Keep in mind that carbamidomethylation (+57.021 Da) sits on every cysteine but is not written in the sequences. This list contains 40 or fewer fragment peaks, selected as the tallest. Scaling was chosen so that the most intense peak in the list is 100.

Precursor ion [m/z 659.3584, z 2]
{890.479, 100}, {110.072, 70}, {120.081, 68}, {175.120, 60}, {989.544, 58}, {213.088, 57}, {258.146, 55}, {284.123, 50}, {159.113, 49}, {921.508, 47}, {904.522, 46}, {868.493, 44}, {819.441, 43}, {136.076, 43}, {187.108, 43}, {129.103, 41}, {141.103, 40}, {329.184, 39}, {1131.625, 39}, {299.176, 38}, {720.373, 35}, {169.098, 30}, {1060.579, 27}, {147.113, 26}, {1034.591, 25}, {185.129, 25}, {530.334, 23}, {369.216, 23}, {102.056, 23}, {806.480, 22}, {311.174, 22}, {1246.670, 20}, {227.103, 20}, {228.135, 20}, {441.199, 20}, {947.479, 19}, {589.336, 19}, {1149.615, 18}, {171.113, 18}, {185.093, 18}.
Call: APDIDYLAQIAK (95%)
Mods: none | Mass error: +3.5 ppm | Bonds covered: 7 of 11 | Order not fixed by the main ion series: Y6-L7, A8-A11
Identified fragments: 147.11 is y1 +K, 530.33 is y5, 806.48 is y7 +YL, 921.51 is y8 +D, 1034.59 is y9 +I, 1149.62 is y10 +D, 1246.67 is y11 +P, 169.10 is b2 +AP, 284.12 is b3 +D, 129.10 is y1-H2O, 141.10 is a2, 441.20 is internal PDID, 136.08 is imm(Y)
Looks chimeric with: SVAAVAVMEATLR (2+), giving 175.12 is y1, 187.11 is b2, 258.15 is b3, 329.18 is b4, 589.34 is y5, 720.37 is y6, 819.44 is y7, 890.48 is y8, 989.54 is y9, 1060.58 is y10, 1131.63 is y11

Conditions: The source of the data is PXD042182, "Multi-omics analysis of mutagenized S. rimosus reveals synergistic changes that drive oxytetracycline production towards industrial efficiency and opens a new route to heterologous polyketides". The sample is from Streptomyces rimosus subsp. rimosus. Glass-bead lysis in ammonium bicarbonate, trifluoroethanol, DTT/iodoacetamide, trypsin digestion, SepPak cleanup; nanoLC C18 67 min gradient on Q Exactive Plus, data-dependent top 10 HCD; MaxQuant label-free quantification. Conditions of this sample: material: cells. Digestion: trypsin. Note that fragments of known charge are reported as if singly charged.